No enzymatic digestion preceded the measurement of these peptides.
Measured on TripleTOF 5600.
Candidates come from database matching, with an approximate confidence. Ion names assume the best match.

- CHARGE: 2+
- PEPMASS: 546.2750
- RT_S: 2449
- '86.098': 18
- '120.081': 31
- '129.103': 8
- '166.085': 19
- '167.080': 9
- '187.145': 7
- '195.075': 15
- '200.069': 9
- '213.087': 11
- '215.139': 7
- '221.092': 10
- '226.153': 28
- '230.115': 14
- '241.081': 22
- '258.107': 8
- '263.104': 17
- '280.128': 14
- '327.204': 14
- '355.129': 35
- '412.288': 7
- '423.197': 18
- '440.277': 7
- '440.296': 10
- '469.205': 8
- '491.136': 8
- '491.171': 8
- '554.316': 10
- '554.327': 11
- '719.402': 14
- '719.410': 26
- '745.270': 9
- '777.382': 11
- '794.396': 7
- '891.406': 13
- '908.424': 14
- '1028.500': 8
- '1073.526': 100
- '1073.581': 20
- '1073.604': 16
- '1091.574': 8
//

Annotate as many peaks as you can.
86.098 → imm(L/I)
120.081 → imm(F)
166.085 → y(1)
230.115 → a(2)
241.081 → b(2)-NH3
258.107 → b(2)
263.104 → y(2)-NH3
280.128 → y(2)
327.204 → internal PKT
355.129 → b(3)-H2O
554.327 → internal PKTLN
719.410 → y(6)
794.396 → b(7)-H2O
908.424 → b(8)-H2O

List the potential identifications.
QEDPKTLNF
Match confidence: 99%